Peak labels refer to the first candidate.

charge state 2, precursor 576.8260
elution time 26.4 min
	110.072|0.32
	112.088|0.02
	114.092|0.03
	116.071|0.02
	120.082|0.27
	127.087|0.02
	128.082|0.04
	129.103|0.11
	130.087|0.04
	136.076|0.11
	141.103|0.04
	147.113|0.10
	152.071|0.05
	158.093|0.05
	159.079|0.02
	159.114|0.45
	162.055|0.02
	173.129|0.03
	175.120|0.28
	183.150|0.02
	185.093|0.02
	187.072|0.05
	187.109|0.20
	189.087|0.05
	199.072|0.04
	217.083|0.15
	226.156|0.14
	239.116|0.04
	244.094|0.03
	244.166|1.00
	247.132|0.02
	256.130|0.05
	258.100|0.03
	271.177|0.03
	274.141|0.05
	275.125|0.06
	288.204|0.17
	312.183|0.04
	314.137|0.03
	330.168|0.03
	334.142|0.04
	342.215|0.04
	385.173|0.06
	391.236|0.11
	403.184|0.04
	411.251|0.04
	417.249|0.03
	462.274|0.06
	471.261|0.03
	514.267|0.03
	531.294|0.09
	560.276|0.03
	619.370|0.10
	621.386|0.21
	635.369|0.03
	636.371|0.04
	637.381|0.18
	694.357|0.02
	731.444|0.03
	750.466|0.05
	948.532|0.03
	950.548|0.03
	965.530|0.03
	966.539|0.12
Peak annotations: immonium H at 110.07 | immonium R-NH3 at 112.09 | y1-NH3 at 158.09 | a2 at 159.11 | y1 at 175.12 | b2 at 187.11 | b3-H2O at 256.13 | b3 at 274.14 | y2 at 312.18 | int(SEL) at 330.17 | b4-H2O at 385.17 | b4 at 403.18 | y3 at 411.25 | y5 at 637.38 | y6 at 750.47 | y8-H2O at 948.53 | y8 at 966.54
Putative IDs:
  SVSELP(+15.99)IVHR (confidence 0.70)
  another sequence or form (confidence 0.30)

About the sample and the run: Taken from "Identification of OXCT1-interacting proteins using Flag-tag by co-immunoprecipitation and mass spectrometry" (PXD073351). Taxon: Homo sapiens. Flag immunoprecipitation from Huh7 cells, Flag peptide elution, SDS-PAGE with Coomassie staining, band excision, TCEP reduction, iodoacetamide alkylation, in-gel trypsin digestion; LC-MS/MS on Q Exactive HF-X. Recorded for this sample: strain: Huh7; material: cells; extract: Flag immunoprecipitate, in-gel trypsin digest. Protein digestion was performed with trypsin. Instrument: Q Exactive HF-X (fragmentation by HCD).